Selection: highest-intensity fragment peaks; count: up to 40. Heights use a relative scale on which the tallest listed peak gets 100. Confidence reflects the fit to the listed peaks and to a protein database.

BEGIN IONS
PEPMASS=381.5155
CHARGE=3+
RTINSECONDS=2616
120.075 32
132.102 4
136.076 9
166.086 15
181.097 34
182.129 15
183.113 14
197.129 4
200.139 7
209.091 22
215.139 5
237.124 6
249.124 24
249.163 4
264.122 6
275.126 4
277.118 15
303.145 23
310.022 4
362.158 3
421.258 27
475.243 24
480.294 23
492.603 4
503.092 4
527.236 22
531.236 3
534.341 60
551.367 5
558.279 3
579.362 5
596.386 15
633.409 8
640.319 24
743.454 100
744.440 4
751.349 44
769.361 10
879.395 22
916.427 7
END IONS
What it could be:
- EPFELSHHF	secure
Chemical formula: C54H71N13O15
Calculated monoisotopic mass: 1141.5193 Da
Precursor mass error: +4.7 ppm
Bond coverage: 6 of 8
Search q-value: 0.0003
Protein: Microcephalin (MCPH1, Q8NEM0)
Position in protein: 726-734
Taxon: Homo sapiens
Measured neutral mass: 1141.525 Da
Residues whose order the peaks leave open: E1-P2, S6-H7
Annotation:
166.086,y1
209.091,b2-H2O
264.122,y4++
303.145,y2
362.158,int. SHH
475.243,int. LSHH
527.236,y4
640.319,y5
751.349,y6-H2O
769.361,y6
916.427,y7

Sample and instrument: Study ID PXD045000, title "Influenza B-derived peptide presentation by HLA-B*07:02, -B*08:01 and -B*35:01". Origin (species): Homo sapiens. Experimental condition: strain: C1R.B*35:01; material: B-lymphoblastoid cells; genotype: transfected with HLA-B*35:01; treatment: uninfected; extract: HLA class I peptides immunopurified with W6/32 antibody; fraction: pool 1. Peptides analyzed as is, no protease digest. The experiment used Q Exactive as its mass spectrometer.